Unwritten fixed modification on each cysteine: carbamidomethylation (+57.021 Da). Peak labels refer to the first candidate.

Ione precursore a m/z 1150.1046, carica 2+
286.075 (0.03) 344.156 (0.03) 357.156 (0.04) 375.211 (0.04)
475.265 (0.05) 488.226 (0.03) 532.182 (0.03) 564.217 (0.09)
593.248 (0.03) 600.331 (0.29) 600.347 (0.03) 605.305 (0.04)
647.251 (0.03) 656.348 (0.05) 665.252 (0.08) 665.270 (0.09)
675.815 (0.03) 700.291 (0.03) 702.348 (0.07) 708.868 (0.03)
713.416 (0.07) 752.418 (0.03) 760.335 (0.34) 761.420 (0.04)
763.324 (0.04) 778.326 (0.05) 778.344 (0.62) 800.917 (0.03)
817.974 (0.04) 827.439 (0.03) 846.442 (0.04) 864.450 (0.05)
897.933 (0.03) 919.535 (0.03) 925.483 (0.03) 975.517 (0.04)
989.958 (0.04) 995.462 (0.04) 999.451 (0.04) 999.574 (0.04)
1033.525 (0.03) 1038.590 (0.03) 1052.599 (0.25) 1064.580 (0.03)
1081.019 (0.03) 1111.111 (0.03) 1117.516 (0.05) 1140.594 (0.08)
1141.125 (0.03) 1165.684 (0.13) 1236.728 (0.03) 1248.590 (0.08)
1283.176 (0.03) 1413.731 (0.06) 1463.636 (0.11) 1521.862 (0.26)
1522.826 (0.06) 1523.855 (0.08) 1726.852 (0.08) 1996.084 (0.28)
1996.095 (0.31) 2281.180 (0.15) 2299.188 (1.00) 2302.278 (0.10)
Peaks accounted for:
parent 2299.188
b7 778.344
b7-H2O 760.335
y18 1996.095
y5 600.331
y14 1521.862
y9 1052.599
y10 1165.684
b5 564.217
b6 665.252
y6 713.416
y14++ 761.420
y15++ 817.974
y11 1236.728
b6-H2O 647.251
y14-H2O++ 752.418
Best hit: DGMPYTLPTSALPLELPQVEK
Reliability: very likely
PTMs: none | Error: +5.6 ppm | Bond coverage: 9 of 20 | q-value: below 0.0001 | Measured neutral mass: 2298.195 Da

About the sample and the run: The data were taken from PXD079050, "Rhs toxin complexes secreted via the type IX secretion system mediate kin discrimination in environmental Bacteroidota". Sample: Chryseobacterium nematophagum. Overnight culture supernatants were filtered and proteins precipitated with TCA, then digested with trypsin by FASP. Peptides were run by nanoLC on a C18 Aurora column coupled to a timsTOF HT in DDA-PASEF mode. Recorded for this sample: material: culture supernatant (secreted proteins); genotype: wild type; time: overnight culture; extract: TCA precipitation. Protease used: trypsin. Data were collected on timsTOF HT.